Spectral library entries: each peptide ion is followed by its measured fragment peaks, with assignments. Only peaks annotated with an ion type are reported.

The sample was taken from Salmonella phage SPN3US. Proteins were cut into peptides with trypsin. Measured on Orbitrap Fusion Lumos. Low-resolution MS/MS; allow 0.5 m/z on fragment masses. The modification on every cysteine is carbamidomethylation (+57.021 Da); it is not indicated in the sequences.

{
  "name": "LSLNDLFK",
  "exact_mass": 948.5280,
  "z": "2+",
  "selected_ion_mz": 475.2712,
  "mz": [120.2, 129.2, 147.2, 173.2, 183.2, 201.2, 276.3, 286.2, 294.2, 407.3, 428.3, 522.3, 543.2, 636.3, 749.4, 818.3, 836.4, 837.4],
  "relInt": [30, 19, 26, 51, 11, 38, 11, 9, 28, 16, 7, 14, 8, 35, 59, 7, 100, 8],
  "assignment": ["imm. F", "y1-H2O", "y1", "a2", "b2-H2O", "b2", "y2-H2O", "a3", "y2", "y3", "b4", "y4", "b5", "y5", "y6", "y7-H2O", "y7", "y7 iso1"]
}
Probability correct: 0.99

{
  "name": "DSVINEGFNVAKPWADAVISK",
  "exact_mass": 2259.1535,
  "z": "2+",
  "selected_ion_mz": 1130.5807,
  "mz": [129.1, 147.1, 175.1, 234.1, 284.1, 302.1, 347.1, 415.1, 446.2, 499.2, 517.2, 640.2, 658.2, 697.2, 715.3, 802.1, 986.5, 1114.6, 1121.7],
  "relInt": [37, 26, 26, 68, 72, 58, 60, 42, 22, 29, 37, 29, 19, 18, 19, 35, 100, 28, 30],
  "assignment": ["y1-H2O", "y1", "a2", "y2", "b3-H2O", "b3", "y3", "b4", "y4", "y5-H2O", "y5", "b6-H2O", "b6", "b7-H2O", "b7", "y15 2+", "y9", "y10", "p-H2O 2+"]
}
Probability correct: 0.99

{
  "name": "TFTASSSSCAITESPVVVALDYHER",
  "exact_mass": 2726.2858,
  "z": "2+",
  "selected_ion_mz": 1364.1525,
  "mz": [175.2, 221.1, 249.1, 304.2, 332.2, 350.1, 403.2, 421.2, 441.1, 490.2, 604.3, 605.2, 664.2, 719.3, 720.4, 769.2, 832.3, 833.2, 903.3, 904.3, 980.4, 982.3, 1002.4, 1101.5, 1297.6, 1384.5],
  "relInt": [67, 11, 23, 23, 14, 25, 19, 13, 23, 16, 100, 31, 14, 34, 10, 13, 24, 14, 71, 40, 61, 17, 44, 20, 32, 27],
  "assignment": ["y1", "a2", "b2", "y2", "b3-H2O", "b3", "b4-H2O", "b4", "y3", "b5-H2O", "y4", "y4 iso1", "b7-H2O", "y5", "y5 iso1", "b8", "y6", "y6 iso1", "y7", "y7 iso1", "y17 2+", "b10-H2O", "y8", "y9", "y11", "y12"]
}
Probability correct: 0.99

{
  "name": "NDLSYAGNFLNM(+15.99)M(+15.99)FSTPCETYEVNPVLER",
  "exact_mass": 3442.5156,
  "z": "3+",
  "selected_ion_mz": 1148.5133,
  "mz": [120.1, 136.0, 175.1, 230.1, 304.1, 343.2, 412.2, 413.3, 417.2, 430.2, 575.2, 605.3, 613.4, 614.4, 647.2, 664.3, 710.4, 727.3, 728.4, 803.3, 826.5, 955.5, 956.6, 982.4, 1118.5, 1119.6, 1219.6, 1220.6],
  "relInt": [12, 17, 38, 81, 15, 42, 35, 12, 34, 21, 12, 11, 100, 37, 14, 11, 11, 84, 41, 22, 42, 53, 29, 12, 31, 26, 18, 13],
  "assignment": ["imm. F", "imm. Y", "y1", "b2", "y2", "b3", "b4-H2O", "b4-H2O iso1", "y3", "b4", "b5-H2O", "b11 2+", "y5", "y5 iso1", "b6-NH3", "b6", "y6-NH3", "y6", "y6 iso1", "y13 2+", "y7", "y8", "y8 iso1", "b9", "y9", "y9 iso1", "y10", "y10 iso1"]
}
Probability correct: 0.99

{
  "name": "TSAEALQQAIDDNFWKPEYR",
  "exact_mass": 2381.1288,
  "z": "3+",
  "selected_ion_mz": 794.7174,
  "mz": [120.1, 136.1, 157.2, 159.1, 161.1, 171.1, 175.2, 189.1, 242.2, 338.2, 371.2, 389.2, 442.2, 564.3, 565.3, 573.3, 685.4, 692.4, 742.2, 777.5, 878.4],
  "relInt": [35, 20, 18, 18, 17, 41, 35, 16, 51, 35, 20, 19, 21, 100, 37, 15, 17, 31, 20, 38, 24],
  "assignment": ["imm. F", "imm. Y", "y1-H2O", "imm. W", "a2", "b2-H2O", "y1", "b2", "b3-H2O", "y2", "b4-H2O", "b4", "b5-H2O", "y4", "y4 iso1", "b6", "y10 2+", "y5", "y11 2+", "y12 2+", "y6"]
}
Probability correct: 0.99

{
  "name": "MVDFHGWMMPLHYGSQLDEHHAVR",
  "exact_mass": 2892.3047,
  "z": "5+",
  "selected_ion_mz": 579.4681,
  "mz": [104.1, 110.1, 120.1, 136.1, 157.1, 175.2, 203.1, 231.1, 241.8, 310.3, 327.2, 345.2, 375.0, 482.3, 483.3, 517.1, 587.1, 596.5, 601.3, 619.3, 706.4, 748.3, 755.5, 863.3, 880.1, 1011.3],
  "relInt": [48, 100, 51, 14, 43, 28, 64, 12, 26, 25, 17, 31, 32, 47, 15, 45, 39, 19, 40, 30, 52, 12, 25, 16, 34, 14],
  "assignment": ["imm. M", "imm. H", "imm. F", "imm. Y", "y1-H2O", "y1", "a2", "b2", "y4 2+", "y5 2+", "y3-H2O", "y3", "y6 2+", "y4", "y4 iso1", "y13 3+", "y15 3+", "y10 2+", "y5-H2O", "y5", "y12 2+", "y6", "y19 3+", "y7", "y15 2+", "y17 2+"]
}
Probability correct: 0.99